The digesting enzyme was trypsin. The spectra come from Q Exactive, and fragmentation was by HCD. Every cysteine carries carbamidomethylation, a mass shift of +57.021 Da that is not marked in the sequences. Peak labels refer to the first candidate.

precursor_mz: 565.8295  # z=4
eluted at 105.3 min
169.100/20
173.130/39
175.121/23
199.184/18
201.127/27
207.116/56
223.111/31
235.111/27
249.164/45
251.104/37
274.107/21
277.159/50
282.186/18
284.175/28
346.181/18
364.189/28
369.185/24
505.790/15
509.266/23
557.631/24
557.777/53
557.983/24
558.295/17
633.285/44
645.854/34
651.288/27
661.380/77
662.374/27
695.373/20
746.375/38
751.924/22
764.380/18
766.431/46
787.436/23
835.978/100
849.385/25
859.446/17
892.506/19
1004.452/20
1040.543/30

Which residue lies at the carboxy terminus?
Arginine, written R.

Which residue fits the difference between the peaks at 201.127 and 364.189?
The gap comes to 163.062. The residue that fits is tyrosine (Y), residue mass 163.063.

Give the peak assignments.
| m/z | ion |
|---|---|
| 173.130 | a2 |
| 175.121 | y1 |
| 201.127 | b2 |
| 282.186 | int(LPA) |
| 346.181 | b3-H2O |
| 364.189 | b3 |
| 645.854 | y10^2 |
| 661.380 | y5 |
| 695.373 | y11^2 |
| 751.924 | y12^2 |
| 787.436 | y13^2 |
| 835.978 | y14^2 |
| 892.506 | y15^2 |
| 1040.543 | y8 |

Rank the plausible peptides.
LSYLLPAIVHINHQPFLER (0.99)

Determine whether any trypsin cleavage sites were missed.
Zero.

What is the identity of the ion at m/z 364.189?
m/z 364.189: b3, the first 3 residues (LSY), charge 1+.

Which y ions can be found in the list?
y1, y5, y8, y10, y11, y12, y13, y14 and y15.